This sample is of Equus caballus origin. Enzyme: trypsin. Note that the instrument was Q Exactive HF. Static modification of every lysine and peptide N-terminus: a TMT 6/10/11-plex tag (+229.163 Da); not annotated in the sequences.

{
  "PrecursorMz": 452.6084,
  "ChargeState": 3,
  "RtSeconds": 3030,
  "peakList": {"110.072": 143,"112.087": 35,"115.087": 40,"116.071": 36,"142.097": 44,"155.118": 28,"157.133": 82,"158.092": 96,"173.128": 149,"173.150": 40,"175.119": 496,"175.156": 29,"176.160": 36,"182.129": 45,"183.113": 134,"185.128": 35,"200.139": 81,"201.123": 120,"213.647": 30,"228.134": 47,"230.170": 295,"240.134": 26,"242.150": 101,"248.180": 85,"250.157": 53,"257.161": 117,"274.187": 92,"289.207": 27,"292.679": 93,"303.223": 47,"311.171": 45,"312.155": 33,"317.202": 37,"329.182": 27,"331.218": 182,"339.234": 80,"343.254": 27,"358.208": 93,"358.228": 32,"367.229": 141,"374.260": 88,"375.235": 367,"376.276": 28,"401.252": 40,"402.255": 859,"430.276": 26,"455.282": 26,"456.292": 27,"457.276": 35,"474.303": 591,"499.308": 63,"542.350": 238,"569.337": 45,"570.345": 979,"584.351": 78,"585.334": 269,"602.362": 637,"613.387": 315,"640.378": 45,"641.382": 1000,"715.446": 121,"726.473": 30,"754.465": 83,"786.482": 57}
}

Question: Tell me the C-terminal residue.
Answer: Arginine (R)

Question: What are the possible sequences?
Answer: {"TAPAALQVTVR": "99%"}

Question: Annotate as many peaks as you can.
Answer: 175.119: y1 | 274.187: y2 | 375.235: y3 | 474.303: y4 | 602.362: y5 | 715.446: y6 | 358.228: y6++ | 786.482: y7 | 331.218: b1 | 402.255: b2 | 499.308: b3 | 570.345: b4 | 641.382: b5 | 754.465: b6 | 158.092: y1-NH3 | 257.161: y2-NH3 | 358.208: y3-NH3 | 456.292: y4-H2O | 457.276: y4-NH3 | 584.351: y5-H2O | 585.334: y5-NH3 | 292.679: y5-H2O++ | 303.223: a1 | 374.260: a2 | 542.350: a4 | 613.387: a5 | 726.473: a6 | 157.133: internal AL-CO | 173.128: internal VT-CO | 183.113: internal VT-H2O | 185.128: internal AL | 200.139: internal QV-CO | 201.123: internal VT | 228.134: internal QV | 240.134: internal APA | 242.150: internal LQ | 311.171: internal APAA | 329.182: internal QVT | 112.087: imm R-NH3 | 230.170: intact tag

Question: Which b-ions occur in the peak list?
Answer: b1, b2, b3, b4, b5 and b6.